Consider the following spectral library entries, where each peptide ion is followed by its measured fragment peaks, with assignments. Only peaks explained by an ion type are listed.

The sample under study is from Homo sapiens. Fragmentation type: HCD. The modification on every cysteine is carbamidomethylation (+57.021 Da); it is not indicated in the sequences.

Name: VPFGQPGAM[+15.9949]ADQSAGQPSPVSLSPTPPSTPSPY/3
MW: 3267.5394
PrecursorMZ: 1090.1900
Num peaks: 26
185.093 4 PS internal
279.135 100 y2
381.213 17 PSPV internal
383.193 9 SPTP internal
463.219 64 y4
468.247 6 PSPVS internal
529.279 30 b5
564.261 11 y5
567.279 14 PPSTPS internal
754.390 7 b8
827.394 3 y8-H2O
845.406 94 y8
901.430 4 b9
972.466 7 b10
1025.493 4 y10-H2O
1043.507 39 y10
1087.487 7 b11
1130.538 31 y11
1215.541 8 b12
1302.575 7 b13
1330.648 7 y13
1373.615 12 b14
1526.794 4 y15
1558.701 44 b16
1710.869 10 y17
1742.789 10 b18
Assignment confidence: almost certain, 99%

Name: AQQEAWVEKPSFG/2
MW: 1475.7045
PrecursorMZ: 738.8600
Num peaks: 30
159.092 11 W immonium
183.077 15 b2-NH3
185.093 13 PS internal
200.104 44 b2
223.108 13 y2
258.109 13 QE internal
311.136 6 b3-NH3
328.161 23 b3
329.146 22 QEA internal
407.194 72 y4
440.181 17 b4-NH3
457.205 28 b4
511.219 11 b5-NH3
528.243 38 b5
535.290 42 y5
630.310 20 y11-H2O²⁺
630.809 22 y11-H2O²⁺ 13C
639.312 28 y11²⁺
646.324 6 y6-H2O
664.332 72 y6
714.323 37 b6
763.400 85 y7
796.367 12 b7-NH3
813.387 35 b7
942.434 31 b8
949.479 100 y8
1020.519 52 y9
1070.532 12 b9
1149.563 38 y10
1277.620 41 y11
Assignment confidence: almost certain, 99%

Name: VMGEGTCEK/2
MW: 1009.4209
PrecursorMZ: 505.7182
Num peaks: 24
102.055 6 E immonium
104.053 23 M immonium
129.102 39 y1-H2O
130.086 14 y1-NH3
133.043 15 C(cam) immonium
147.113 23 y1
187.071 3 GE internal
189.071 4 MG internal
203.121 98 a2
231.116 15 b2
244.092 13 GEG internal
258.144 10 y2-H2O
262.086 6 TC internal
276.156 6 y2
288.138 3 b3
290.081 6 CE internal
436.186 20 y3
537.233 6 y4
576.244 3 y5-H2O
594.253 28 y5
723.293 8 y6
762.302 7 y7-H2O
780.318 100 y7
911.361 22 y8
Assignment confidence: almost certain, 99%

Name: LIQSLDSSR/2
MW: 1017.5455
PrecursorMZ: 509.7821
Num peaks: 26
175.120 6 y1
199.181 79 a2
216.099 4 QS internal
227.176 18 b2
242.151 5 IQ internal
262.152 4 y2
289.152 2 y5²⁺
311.173 2 IQS-H2O internal
329.183 2 IQS internal
331.174 2 y3-H2O
349.184 32 y3
355.236 6 b3
387.692 38 y7-H2O²⁺
396.697 3 y7²⁺
424.256 2 b4-H2O
442.267 2 b4
446.199 3 y4-H2O
447.187 2 y4-NH3
464.212 26 y4
577.297 17 y5
646.313 3 y6-H2O
664.328 68 y6
774.377 20 y7-H2O
775.363 39 y7-NH3
792.387 100 y7
905.471 7 y8
Assignment confidence: almost certain, 99%